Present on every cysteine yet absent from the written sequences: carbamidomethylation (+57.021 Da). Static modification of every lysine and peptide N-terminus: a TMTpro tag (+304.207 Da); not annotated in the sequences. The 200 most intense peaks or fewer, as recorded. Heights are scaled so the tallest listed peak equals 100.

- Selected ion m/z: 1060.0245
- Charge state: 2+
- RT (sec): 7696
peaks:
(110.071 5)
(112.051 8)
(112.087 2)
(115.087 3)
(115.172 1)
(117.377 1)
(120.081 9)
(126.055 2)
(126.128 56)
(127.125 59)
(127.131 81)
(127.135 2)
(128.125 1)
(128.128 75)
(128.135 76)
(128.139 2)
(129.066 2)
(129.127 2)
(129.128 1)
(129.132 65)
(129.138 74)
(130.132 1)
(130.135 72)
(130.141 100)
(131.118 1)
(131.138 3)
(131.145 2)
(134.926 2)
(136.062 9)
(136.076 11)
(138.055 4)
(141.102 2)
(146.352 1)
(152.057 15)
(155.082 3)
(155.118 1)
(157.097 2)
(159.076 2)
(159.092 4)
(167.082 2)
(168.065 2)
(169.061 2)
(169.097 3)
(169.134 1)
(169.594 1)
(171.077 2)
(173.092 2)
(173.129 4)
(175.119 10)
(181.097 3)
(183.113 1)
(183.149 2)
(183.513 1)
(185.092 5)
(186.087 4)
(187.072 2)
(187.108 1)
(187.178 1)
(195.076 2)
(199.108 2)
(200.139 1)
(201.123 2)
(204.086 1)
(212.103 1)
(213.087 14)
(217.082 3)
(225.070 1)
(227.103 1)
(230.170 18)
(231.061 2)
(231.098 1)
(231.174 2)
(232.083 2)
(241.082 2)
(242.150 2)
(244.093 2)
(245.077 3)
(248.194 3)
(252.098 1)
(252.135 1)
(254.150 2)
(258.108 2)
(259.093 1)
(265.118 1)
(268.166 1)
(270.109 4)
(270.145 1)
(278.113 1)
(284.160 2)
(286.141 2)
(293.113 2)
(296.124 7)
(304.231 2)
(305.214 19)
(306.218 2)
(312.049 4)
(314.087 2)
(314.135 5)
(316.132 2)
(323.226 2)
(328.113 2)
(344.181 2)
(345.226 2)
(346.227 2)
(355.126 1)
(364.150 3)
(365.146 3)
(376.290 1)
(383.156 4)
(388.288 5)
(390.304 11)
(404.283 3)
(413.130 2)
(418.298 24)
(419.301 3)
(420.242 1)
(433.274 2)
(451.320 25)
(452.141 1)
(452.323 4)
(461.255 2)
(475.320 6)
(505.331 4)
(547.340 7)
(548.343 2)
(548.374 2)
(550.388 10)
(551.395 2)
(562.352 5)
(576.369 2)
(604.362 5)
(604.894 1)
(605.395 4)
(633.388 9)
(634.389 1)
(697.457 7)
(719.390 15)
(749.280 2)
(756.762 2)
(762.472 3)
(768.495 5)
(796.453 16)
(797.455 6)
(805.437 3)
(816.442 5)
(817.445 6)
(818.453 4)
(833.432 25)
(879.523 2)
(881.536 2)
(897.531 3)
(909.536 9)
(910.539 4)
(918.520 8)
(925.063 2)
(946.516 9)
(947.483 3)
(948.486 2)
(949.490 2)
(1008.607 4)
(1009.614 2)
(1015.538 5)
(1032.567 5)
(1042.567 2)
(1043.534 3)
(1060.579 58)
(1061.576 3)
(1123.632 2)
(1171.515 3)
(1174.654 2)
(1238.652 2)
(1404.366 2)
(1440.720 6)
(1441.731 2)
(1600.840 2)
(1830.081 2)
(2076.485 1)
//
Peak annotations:
b(1) 418.298
b(2) 505.331
b(3) 562.352
b(4) 633.388
b(5) 796.453
b(6) 909.536
b(7) 1008.607
b(8) 1123.632
b(9) 1238.652
b(11) 1440.720
a(1) 390.304
a(4) 605.395
a(6) 881.536
PDT-H2O internal 296.124
PDT internal 314.135
DPD internal 328.113
imm. F 120.081
imm. Y 136.076
tag ion 305.214
reporter 126.128
reporter 127.125
reporter 127.131
reporter 127.135
reporter 128.125
reporter 128.128
reporter 128.135
reporter 128.139
reporter 129.127
reporter 129.128
reporter 129.132
reporter 129.138
reporter 130.132
reporter 130.135
reporter 130.141
reporter 131.138
reporter 131.145
tag ion iso1 306.218
b(1) iso1 419.301
b(4) iso1 634.389
b(5) iso1 797.455
b(6) iso1 910.539
b(7) iso1 1009.614
b(11) iso1 1441.731
Candidate sequences:
#1 LSGAYLVDDSDPDTSLF 0.99
Monoisotopic mass: 2118.0329 Da; Precursor mass error: +0.7 ppm; Backbone bonds with an ion: 10 of 16; Protein: Cation-independent mannose-6-phosphate receptor (IGF2R, P11717); Cleavage: one end was not made by the enzyme; Order not shown by the fragments: S10-D11, P12-F17

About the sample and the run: The sample analysed here came from Homo sapiens. Digested with trypsin. For these measurements the instrument was Orbitrap Exploris 480 and fragmentation was done by HCD.